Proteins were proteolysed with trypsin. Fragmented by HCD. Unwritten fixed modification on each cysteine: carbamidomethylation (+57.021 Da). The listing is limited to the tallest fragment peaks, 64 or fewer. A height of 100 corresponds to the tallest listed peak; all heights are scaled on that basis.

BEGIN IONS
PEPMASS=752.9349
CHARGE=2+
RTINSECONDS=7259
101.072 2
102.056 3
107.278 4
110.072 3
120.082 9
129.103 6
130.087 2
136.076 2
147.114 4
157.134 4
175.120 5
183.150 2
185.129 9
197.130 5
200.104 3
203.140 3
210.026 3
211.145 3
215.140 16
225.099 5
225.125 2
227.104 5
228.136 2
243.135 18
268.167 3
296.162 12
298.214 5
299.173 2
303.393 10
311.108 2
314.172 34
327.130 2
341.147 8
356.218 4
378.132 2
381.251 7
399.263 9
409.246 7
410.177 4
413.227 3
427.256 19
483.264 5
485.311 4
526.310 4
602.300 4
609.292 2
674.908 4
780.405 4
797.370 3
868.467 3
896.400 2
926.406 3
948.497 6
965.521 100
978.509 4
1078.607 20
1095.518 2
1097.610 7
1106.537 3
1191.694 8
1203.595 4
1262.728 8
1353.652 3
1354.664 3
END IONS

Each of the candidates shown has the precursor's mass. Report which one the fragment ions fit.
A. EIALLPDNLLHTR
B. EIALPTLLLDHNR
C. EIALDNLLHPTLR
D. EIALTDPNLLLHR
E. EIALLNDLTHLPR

Option A. How many b and y ions does each candidate match? 12 for A, 7 for B, 7 for C, 7 for D and 9 for E.

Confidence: 0.99
Explained peaks:
  102.06 a1
  110.07 H immonium
  157.13 int(IA-CO)
  175.12 y1
  183.15 int(LP-CO)
  185.13 int(IA)
  211.15 int(LP)
  215.14 a2
  225.13 b2-H2O
  228.14 int(NL)
  243.14 b2
  296.16 b3-H2O
  298.21 int(IAL)
  314.17 b3
  327.13 int(PDN)
  399.26 a4
  409.25 b4-H2O
  413.23 y3
  427.26 b4
  483.26 y8^2+
  526.31 y4
  868.47 y7
  948.50 y8-NH3
  965.52 y8
  1078.61 y9
  1191.69 y10
  1262.73 y11